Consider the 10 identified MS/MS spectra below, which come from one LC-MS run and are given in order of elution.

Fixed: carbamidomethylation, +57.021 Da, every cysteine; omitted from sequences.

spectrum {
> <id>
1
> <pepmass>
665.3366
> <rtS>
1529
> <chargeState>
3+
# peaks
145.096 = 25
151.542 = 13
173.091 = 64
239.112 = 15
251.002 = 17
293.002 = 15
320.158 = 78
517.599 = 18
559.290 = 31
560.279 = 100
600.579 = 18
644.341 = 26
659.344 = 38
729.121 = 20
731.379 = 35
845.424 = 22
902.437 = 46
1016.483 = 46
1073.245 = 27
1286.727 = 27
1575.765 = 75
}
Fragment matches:
m/z 644.341: y7
m/z 731.379: y8
m/z 845.424: y9
m/z 902.437: y10
m/z 1016.483: y11
m/z 1575.765: y16
m/z 173.091: b2
m/z 320.158: b3
m/z 145.096: a2
m/z 239.112: internal TH
Match: TAFVHALTHNGNSGNAAGVR - 0.90
Modifications: none
Formula: C84H132N30O27
Explained intensity: 57%
Bond coverage: 8 of 19
Precursor neutral mass: 1992.988 Da

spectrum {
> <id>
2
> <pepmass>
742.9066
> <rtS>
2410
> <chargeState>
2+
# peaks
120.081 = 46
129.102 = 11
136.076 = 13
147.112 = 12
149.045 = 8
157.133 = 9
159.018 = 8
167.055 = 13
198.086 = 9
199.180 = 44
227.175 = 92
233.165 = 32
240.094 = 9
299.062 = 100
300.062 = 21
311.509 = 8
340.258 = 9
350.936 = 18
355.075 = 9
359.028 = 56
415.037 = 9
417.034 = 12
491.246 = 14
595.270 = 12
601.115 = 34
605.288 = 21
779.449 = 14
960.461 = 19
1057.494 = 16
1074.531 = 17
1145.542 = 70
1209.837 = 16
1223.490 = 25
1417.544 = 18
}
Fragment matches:
m/z 147.112: y1
m/z 491.246: y4
m/z 605.288: y5
m/z 960.461: y9
m/z 1074.531: y10
m/z 1145.542: y11
m/z 227.175: b2
m/z 340.258: b3
m/z 129.102: y1-18
m/z 1057.494: y10-17
m/z 199.180: a2
Match: LLIANGANINSQEK - 0.99
Modifications: none
Formula: C63H109N19O22
Explained intensity: 39%
Bond coverage: 7 of 13
Protein's organism: Paramecium tetraurelia
Precursor neutral mass: 1483.799 Da

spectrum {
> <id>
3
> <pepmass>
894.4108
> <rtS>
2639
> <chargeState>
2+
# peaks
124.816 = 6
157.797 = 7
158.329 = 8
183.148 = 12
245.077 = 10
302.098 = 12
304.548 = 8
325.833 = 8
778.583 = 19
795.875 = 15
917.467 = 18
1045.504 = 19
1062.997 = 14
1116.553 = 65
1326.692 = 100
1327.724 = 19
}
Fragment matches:
m/z 917.467: y8
m/z 1045.504: y9
m/z 1116.553: y10
m/z 1326.692: y12
m/z 245.077: b2
m/z 302.098: b3
Match: DEGCPIAQGQCVQGLR - 0.90
Modifications: only the fixed ones
Formula: C71H118N24O26S2
Explained intensity: 66%
Bond coverage: 6 of 15
Protein's organism: Paramecium tetraurelia
Precursor neutral mass: 1786.807 Da

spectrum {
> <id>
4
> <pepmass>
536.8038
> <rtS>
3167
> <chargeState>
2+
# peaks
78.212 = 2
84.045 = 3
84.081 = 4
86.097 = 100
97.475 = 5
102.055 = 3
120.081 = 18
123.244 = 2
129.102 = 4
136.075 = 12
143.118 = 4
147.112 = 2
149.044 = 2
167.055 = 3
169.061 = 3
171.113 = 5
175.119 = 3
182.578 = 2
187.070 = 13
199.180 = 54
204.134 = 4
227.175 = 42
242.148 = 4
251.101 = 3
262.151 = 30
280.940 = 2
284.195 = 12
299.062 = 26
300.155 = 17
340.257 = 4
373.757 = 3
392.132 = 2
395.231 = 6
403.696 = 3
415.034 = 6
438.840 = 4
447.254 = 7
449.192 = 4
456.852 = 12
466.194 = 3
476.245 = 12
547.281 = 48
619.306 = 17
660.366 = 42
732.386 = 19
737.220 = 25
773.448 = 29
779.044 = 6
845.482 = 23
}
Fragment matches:
m/z 175.119: y1
m/z 262.151: y2
m/z 476.245: y4
m/z 547.281: y5
m/z 660.366: y6
m/z 773.448: y7
m/z 187.070: b2
m/z 300.155: b3
m/z 169.061: b2-18
m/z 395.231: b4-18
m/z 102.055: a1
m/z 143.118: internal GI-28
m/z 171.113: internal GI
m/z 199.180: internal IL-28
m/z 227.175: internal IL
m/z 284.195: internal GIL
m/z 340.257: internal ILL
m/z 84.045: imm E-18
m/z 86.097: imm L/I
Match: EGILLAVDSR - 0.99
Modifications: none
Formula: C46H81N13O16
Explained intensity: 65%
Bond coverage: 7 of 9
Precursor neutral mass: 1071.593 Da

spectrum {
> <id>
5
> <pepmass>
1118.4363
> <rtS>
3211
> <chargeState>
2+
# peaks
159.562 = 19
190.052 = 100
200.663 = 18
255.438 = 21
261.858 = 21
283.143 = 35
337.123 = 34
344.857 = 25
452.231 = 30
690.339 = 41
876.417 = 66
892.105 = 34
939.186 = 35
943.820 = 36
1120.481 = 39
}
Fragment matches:
m/z 690.339: y6
m/z 876.417: y7
m/z 1120.481: y9
m/z 190.052: b1
m/z 337.123: b2
Match: (ac)-M(ox)FYNDEEEEDWGDKNEK - 0.90
Modifications: acetylation on the N-terminus and oxidation on M1
Formula: C95H130N22O39S
Explained intensity: 50%
Bond coverage: 5 of 16
Protein's organism: Paramecium tetraurelia
Precursor neutral mass: 2234.858 Da

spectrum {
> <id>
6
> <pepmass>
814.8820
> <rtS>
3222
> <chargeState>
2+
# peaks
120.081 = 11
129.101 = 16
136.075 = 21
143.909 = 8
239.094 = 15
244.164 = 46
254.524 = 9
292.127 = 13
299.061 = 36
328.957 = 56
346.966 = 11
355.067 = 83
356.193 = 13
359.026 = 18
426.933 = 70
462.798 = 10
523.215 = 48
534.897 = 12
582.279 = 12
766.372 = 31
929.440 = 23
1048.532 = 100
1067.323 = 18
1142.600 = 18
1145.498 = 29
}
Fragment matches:
m/z 244.164: y2
m/z 766.372: y6
m/z 929.440: y7
m/z 1145.498: y9
m/z 356.193: b4
m/z 129.101: y1-18
m/z 523.215: internal PYFD
m/z 120.081: imm F
m/z 136.075: imm Y
Match: AGLNQSEYPYFDPK - 0.90
Modifications: none
Formula: C75H105N17O24
Explained intensity: 33%
Bond coverage: 5 of 13
Protein's organism: Paramecium tetraurelia
Precursor neutral mass: 1627.749 Da

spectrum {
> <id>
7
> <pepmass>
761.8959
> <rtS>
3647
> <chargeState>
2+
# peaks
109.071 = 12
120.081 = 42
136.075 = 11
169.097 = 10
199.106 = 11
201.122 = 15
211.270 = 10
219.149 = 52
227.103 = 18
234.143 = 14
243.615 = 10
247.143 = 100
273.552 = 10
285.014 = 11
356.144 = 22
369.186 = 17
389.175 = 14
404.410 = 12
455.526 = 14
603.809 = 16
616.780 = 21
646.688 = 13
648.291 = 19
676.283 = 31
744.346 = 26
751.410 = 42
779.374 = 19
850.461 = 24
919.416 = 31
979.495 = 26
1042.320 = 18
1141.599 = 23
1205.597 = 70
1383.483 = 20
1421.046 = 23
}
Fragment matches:
m/z 234.143: y2
m/z 751.410: y7
m/z 850.461: y8
m/z 979.495: y9
m/z 1205.597: y11
m/z 247.143: b2
m/z 1141.599: y11-64
m/z 219.149: a2
m/z 169.097: internal AP
m/z 201.122: internal LS
m/z 356.144: internal PEE
m/z 120.081: imm F
Match: VFAPEEVSAM(ox)VLSK - 0.90
Modifications: oxidation on M10
Formula: C68H111N15O22S
Explained intensity: 53%
Bond coverage: 6 of 13
Precursor neutral mass: 1521.777 Da

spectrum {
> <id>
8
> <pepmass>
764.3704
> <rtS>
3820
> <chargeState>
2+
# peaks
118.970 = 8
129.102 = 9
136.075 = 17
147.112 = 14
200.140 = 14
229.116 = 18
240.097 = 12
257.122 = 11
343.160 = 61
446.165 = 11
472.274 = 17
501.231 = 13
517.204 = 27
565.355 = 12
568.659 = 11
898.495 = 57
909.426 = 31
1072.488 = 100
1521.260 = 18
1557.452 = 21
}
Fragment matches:
m/z 147.112: y1
m/z 909.426: y7
m/z 1072.488: y8
m/z 229.116: b2
m/z 343.160: b3
m/z 129.102: y1-18
m/z 501.231: y4-17
m/z 136.075: imm Y
Match: IDNIYDYLQNEK - 0.90
Modifications: none
Formula: C68H102N16O24
Explained intensity: 54%
Bond coverage: 5 of 11
Precursor neutral mass: 1526.726 Da

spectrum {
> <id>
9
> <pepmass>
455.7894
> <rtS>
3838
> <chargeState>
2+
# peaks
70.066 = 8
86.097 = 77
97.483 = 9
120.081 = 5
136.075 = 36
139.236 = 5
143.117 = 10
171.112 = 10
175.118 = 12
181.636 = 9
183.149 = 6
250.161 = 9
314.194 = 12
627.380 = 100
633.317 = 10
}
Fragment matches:
m/z 175.118: y1
m/z 627.380: y5
m/z 314.194: y5^2
m/z 171.112: b2
m/z 143.117: a2
m/z 70.066: imm P
m/z 86.097: imm L/I
Match: GIIPLLER - 0.90
Modifications: none
Formula: C42H75N11O11
Explained intensity: 72%
Bond coverage: 3 of 7
Precursor neutral mass: 909.564 Da

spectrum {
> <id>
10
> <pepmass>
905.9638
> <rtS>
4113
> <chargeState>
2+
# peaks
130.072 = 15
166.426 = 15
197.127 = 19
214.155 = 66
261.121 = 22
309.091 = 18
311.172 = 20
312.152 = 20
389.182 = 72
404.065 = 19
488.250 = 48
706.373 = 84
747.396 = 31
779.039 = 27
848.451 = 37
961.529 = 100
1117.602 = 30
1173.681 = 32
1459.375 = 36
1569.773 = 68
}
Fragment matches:
m/z 747.396: y7
m/z 848.451: y8
m/z 961.529: y9
m/z 1117.602: y11
m/z 1569.773: y15
m/z 311.172: b3-18
m/z 312.152: b3-17
m/z 214.155: a2
Match: QISSDYGVLTDSGLSLR - 0.90
Modifications: none
Formula: C77H127N21O29
Explained intensity: 48%
Bond coverage: 5 of 16
Precursor neutral mass: 1809.913 Da

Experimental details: organism=Paramecium tetraurelia. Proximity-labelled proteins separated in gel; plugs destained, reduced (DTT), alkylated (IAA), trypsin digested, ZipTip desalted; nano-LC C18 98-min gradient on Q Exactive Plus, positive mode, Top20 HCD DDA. Proteins were proteolysed with trypsin.